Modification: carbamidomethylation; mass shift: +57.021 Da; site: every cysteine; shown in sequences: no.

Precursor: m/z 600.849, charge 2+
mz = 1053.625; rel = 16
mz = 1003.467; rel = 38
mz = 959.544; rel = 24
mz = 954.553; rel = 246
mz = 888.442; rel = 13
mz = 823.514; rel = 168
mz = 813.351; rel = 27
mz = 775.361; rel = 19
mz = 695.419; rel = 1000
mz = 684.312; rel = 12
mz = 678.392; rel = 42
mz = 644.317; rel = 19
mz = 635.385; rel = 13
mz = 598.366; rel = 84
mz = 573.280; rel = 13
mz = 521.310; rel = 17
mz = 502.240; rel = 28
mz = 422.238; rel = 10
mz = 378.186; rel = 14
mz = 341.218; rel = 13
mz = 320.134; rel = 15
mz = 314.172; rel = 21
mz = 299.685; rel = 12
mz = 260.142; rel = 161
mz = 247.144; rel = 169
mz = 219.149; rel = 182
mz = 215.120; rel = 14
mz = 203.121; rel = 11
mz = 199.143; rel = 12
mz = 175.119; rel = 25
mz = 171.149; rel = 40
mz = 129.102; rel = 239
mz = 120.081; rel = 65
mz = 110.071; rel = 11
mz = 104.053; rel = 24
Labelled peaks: 104.053 -> imm M, 120.081 -> imm F, 171.149 -> internal VV-CO, 175.119 -> y1, 199.143 -> internal VV, 219.149 -> a2, 247.144 -> b2, 260.142 -> internal MK, 299.685 -> y5^2, 378.186 -> b3, 422.238 -> internal PPQV, 521.310 -> internal PPQVV, 598.366 -> y5, 678.392 -> y6-NH3, 695.419 -> y6, 823.514 -> y7, 954.553 -> y8, 1053.625 -> y9
Call: FVMKPPQVVR [high]
Matched intensity: 81%; Residues the ladder does not order: P6-V9

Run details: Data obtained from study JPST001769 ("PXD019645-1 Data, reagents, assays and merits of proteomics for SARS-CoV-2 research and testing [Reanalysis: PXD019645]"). enzyme=trypsin. Source instrument: Orbitrap Fusion Lumos.